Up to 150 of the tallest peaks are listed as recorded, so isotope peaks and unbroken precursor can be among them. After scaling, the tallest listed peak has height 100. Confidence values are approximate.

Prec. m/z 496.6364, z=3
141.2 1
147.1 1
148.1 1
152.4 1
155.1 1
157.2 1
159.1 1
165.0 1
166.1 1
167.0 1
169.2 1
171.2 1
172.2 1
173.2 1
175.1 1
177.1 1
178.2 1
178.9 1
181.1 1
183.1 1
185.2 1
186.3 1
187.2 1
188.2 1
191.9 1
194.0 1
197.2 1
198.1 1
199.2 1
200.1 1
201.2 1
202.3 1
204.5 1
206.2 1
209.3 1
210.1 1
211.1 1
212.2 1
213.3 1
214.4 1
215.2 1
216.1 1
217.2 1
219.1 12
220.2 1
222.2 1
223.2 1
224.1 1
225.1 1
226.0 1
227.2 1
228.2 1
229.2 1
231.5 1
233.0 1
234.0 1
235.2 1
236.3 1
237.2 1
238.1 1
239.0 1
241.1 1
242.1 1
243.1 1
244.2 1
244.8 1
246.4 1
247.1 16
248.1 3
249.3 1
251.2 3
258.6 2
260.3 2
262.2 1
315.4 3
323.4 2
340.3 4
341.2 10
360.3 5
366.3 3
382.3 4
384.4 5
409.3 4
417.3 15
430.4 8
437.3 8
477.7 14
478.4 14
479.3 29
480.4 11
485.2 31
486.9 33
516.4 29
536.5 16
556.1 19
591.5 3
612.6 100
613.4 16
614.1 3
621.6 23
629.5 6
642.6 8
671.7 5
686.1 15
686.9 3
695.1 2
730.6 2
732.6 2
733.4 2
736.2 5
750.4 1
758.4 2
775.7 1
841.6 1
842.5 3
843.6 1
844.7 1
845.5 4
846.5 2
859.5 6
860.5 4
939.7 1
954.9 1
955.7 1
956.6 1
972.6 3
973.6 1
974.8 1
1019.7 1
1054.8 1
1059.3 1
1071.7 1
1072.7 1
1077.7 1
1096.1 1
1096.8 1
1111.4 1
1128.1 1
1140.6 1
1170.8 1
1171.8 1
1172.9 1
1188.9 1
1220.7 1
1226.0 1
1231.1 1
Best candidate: VFIGNLNTLVVK[+43.0058]K (probable, 90%)
Monoisotopic mass: 1486.8871 Da; Precursor error: +0.1 ppm; Matched intensity: 66%; Bonds covered: 7 of 12; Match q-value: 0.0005; Observed mass: 1486.887 Da; Residues whose order the peaks leave open: V1-F2, G4-N5, L6-N7, V10-K12
Peak annotations: 219.1: a2, 247.1: b2, 315.4: y5^2, 360.3: b3, 417.3: y3 or b4, 430.4: b8^2, 477.7: b9-H2O^2, 479.3: y8^2, 486.9: b9^2, 516.4: y4, 536.5: y9^2 or b10^2, 556.1: y10-H2O^2, 612.6: y11-H2O^2, 621.6: y11^2, 629.5: y5, 671.7: b12^2, 686.1: y12-H2O^2, 730.6: y6, 842.5: b8-NH3, 843.6: b8-NH3 13C, 859.5: b8, 860.5: b8 13C, 972.6: b9, 973.6: b9 13C

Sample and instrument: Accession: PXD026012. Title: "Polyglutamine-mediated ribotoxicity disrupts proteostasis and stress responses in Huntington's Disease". Organisms in this study: Homo sapiens and Mus musculus. Experimental condition: method: CID, ion trap MS/MS peak list (MaxQuant). enzyme=trypsin. The fragment scans are low resolution (about ±0.5 m/z).